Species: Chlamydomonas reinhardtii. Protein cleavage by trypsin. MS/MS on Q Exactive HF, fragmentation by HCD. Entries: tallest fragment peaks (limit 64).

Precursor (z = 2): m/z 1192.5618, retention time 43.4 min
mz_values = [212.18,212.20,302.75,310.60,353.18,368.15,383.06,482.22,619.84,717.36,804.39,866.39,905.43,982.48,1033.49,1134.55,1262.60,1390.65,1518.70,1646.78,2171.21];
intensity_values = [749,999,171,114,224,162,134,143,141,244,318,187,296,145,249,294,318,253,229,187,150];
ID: (-17.03)-QLQEQQQQQQTQTSGQQQTR 0.99
PTMs: cyclisation to pyroglutamate on the N-terminus
Molecular formula: C94H154N34O39
Precursor error: -0.9 ppm
Matched intensity: 52%
Bond coverage: 11 of 19
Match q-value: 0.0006
Matched peaks: 717.36 y6, 804.39 y7, 905.43 y8, 1033.49 y9, 1134.55 y10, 1262.60 y11, 1390.65 y12, 1518.70 y13, 1646.78 y14, 353.18 b3, 482.22 b4, 866.39 b7